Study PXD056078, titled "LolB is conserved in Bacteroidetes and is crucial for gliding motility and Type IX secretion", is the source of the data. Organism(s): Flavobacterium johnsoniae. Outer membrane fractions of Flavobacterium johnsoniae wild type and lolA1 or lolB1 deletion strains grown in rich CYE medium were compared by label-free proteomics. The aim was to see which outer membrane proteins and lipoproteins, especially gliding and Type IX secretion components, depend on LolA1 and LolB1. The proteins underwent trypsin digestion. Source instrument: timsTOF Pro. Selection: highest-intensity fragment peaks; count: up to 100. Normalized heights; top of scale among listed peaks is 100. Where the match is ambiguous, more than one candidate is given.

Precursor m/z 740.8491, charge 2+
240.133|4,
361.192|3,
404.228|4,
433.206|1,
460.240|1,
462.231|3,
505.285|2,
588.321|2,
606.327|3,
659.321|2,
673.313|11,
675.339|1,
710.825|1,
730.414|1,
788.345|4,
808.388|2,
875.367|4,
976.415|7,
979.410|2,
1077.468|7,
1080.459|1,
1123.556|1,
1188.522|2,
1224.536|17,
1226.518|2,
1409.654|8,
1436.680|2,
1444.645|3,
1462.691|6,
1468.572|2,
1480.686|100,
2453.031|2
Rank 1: AK(cam)FTTSDYGMFR
Conf.: very likely
Other candidates: none
PTMs: carbamidomethylation on K2
Calculated mass: 1479.6816 Da
Intensity explained: 84%
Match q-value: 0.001
Neutral mass: 1479.684 Da
Order not fixed by the main ion series: Y8-R12
Fragment ions: [(240.13, "b2-NH3"), (404.23, "b3"), (505.29, "b4"), (588.32, "b5-H2O"), (606.33, "b5"), (673.31, "y5"), (675.34, "b6-H2O"), (788.35, "y6"), (808.39, "b7"), (875.37, "y7"), (976.42, "y8"), (1077.47, "y9"), (1224.54, "y10"), (1409.65, "y11"), (1480.69, "precursor")]